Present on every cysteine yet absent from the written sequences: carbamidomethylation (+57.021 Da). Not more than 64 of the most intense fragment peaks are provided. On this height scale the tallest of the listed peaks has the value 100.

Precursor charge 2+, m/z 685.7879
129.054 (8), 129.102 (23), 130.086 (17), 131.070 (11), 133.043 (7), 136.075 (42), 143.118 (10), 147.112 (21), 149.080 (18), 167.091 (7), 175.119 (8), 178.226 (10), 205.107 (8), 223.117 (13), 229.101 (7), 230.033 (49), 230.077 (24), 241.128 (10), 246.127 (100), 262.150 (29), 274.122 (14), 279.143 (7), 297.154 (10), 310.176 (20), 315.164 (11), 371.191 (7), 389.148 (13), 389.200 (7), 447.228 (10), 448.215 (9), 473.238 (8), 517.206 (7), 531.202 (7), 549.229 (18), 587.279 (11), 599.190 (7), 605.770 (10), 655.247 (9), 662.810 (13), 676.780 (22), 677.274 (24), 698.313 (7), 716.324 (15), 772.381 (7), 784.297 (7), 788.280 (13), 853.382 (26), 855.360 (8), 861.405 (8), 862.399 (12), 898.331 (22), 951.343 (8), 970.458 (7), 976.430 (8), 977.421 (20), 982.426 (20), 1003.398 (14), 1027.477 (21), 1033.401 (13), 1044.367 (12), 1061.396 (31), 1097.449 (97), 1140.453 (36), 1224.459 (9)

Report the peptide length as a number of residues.
The peptide is 10 residues long.

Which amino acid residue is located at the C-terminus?
Lysine, i.e. K.

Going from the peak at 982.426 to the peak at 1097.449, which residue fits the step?
Spacing 115.023 -> aspartate (D), residue mass 115.027.

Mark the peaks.
| m/z | ion |
|---|---|
| 129.102 | y1-H2O |
| 130.086 | y1-NH3 |
| 133.043 | a1 |
| 136.075 | imm Y |
| 147.112 | y1 |
| 246.127 | a2 |
| 274.122 | b2 |
| 310.176 | y2 |
| 389.148 | b3 |
| 473.238 | y3 |
| 531.202 | b8++ |
| 549.229 | y8++ |
| 587.279 | y4 |
| 605.770 | y9++ |
| 655.247 | b5 |
| 676.780 | p-H2O++ |
| 677.274 | p-NH3++ |
| 698.313 | y5-H2O |
| 716.324 | y5 |
| 784.297 | b6 |
| 853.382 | y6 |
| 898.331 | b7 |
| 982.426 | y7 |
| 1033.401 | a8 |
| 1044.367 | b8-NH3 |
| 1061.396 | b8 |
| 1097.449 | y8 |
| 1224.459 | b9 |

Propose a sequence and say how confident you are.
CIDEHENYYK
Certainty: 99%

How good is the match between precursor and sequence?
From the calculated m/z, 685.7877, an error of +0.3 ppm follows.

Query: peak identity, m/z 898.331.
m/z 898.331 represents b7, namely the first 7 residues (CIDEHEN), charge 1+.

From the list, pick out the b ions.
b2, b3, b5, b6, b7, b8 and b9.